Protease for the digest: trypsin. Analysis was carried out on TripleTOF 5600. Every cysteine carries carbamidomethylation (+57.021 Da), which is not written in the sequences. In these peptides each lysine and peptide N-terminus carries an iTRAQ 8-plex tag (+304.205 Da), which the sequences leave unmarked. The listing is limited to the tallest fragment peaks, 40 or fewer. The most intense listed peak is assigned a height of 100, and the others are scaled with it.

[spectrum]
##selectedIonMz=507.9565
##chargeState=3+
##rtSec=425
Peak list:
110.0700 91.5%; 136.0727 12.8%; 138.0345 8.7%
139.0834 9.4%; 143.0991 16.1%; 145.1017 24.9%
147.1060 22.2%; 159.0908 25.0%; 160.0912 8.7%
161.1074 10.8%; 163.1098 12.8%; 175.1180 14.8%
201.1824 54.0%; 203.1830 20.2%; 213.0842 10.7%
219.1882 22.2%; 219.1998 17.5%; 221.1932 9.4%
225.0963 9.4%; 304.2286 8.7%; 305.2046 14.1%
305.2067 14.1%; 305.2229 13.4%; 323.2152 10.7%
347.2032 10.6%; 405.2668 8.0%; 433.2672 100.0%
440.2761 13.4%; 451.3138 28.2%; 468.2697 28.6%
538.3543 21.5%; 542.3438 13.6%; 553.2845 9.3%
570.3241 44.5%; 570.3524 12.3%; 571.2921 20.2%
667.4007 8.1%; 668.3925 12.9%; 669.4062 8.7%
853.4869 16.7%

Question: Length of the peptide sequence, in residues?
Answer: The peptide has 7 residues.

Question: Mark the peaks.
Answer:
- 451.31: y1
- 538.35: y2
- 667.40: y3
- 853.49: y4
- 433.27: b1
- 570.32: b2
- 669.41: b3
- 468.27: y5-NH3(2+)
- 542.34: a2
- 110.07: H immonium
- 159.09: W immonium

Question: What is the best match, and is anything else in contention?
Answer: QHVWESK (0.99)

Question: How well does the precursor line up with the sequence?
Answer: Calculation gives m/z 507.9593, hence an error of -5.5 ppm.

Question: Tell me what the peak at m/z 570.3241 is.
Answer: The ion b2 gives the peak at m/z 570.3241; it corresponds to the first 2 residues (QH), charge 1+.

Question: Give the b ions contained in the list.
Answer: b1, b2 and b3.

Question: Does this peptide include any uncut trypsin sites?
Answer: No missed cleavages.